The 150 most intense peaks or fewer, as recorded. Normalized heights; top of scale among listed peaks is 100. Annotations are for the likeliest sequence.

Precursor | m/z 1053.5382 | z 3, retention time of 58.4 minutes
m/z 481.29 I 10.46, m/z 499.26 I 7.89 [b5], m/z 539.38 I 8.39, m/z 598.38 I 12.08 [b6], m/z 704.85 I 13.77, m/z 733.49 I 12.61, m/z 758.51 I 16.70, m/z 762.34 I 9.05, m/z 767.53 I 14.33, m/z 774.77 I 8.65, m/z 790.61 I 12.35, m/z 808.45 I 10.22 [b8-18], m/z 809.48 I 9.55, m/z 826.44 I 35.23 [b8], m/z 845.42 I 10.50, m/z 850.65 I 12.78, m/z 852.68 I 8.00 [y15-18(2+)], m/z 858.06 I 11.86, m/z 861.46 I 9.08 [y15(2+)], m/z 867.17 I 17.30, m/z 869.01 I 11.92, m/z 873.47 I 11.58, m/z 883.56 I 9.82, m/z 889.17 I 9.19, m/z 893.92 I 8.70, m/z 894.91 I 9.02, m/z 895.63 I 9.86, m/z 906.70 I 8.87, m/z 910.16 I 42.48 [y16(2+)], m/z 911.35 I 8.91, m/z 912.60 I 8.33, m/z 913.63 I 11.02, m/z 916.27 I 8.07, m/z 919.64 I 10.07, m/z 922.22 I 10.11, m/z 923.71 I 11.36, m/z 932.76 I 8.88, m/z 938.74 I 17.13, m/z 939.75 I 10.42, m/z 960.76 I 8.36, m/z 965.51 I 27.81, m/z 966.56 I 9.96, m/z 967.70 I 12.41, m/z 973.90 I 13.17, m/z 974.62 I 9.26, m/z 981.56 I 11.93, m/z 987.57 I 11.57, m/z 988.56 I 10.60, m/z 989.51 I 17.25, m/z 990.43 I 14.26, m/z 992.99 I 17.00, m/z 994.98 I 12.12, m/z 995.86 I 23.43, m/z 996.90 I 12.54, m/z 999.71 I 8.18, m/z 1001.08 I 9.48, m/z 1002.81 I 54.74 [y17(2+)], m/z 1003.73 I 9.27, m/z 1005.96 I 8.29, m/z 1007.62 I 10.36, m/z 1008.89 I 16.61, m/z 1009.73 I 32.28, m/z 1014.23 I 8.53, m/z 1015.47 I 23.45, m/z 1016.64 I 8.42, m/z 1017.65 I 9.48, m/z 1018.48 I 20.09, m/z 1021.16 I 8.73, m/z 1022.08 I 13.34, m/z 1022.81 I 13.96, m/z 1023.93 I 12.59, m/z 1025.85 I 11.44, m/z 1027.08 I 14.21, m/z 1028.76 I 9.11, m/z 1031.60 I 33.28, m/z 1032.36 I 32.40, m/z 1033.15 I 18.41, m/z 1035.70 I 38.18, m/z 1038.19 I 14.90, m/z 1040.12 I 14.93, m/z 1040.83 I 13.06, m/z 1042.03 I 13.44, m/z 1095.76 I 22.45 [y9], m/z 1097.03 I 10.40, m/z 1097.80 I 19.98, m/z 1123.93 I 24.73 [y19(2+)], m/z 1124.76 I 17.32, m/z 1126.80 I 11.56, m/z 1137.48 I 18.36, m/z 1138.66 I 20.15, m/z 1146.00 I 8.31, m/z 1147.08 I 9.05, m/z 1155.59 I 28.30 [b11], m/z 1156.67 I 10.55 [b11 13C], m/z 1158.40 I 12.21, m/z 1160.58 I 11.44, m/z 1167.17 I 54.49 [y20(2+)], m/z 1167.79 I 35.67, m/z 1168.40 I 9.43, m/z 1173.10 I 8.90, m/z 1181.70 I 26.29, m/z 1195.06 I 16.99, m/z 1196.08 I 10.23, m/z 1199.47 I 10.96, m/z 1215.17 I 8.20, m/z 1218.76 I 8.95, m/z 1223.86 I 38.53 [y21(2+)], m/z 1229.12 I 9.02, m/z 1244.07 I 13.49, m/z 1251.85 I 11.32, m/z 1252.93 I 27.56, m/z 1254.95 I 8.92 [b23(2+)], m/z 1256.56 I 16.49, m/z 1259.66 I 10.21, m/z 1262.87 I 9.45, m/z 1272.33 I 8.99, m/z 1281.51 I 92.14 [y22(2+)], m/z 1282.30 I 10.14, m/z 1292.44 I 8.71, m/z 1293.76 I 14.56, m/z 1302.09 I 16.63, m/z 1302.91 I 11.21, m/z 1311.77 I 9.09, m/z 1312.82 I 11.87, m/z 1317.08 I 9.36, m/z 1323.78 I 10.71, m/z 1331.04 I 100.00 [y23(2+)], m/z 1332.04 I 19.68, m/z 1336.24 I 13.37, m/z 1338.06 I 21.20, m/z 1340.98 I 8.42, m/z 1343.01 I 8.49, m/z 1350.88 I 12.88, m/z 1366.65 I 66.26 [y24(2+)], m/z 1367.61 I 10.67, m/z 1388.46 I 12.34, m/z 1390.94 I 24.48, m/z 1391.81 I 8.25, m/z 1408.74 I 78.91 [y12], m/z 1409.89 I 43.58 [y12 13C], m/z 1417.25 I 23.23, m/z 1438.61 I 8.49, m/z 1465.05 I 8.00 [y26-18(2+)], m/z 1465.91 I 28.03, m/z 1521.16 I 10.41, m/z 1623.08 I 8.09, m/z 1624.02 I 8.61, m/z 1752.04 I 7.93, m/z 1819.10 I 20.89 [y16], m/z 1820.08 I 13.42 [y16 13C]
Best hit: DPNTAVDISEIK(+57.02)PVTLPTDEDSILEYVK (less likely, 30%); another sequence or form (more likely than not, 70%)
Observed mass: 3157.593 Da

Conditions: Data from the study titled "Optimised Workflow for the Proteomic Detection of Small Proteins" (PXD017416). Sample: Bacillus subtilis subsp. subtilis str. 168. Sample conditions: strain: 168 trp+; material: cells (intracellular proteins); extract: Lys-C digest; method: LTQ Orbitrap Elite, CID. Ion dissociation was performed by CID. Fragment masses are of low resolution, good to about 0.5 m/z.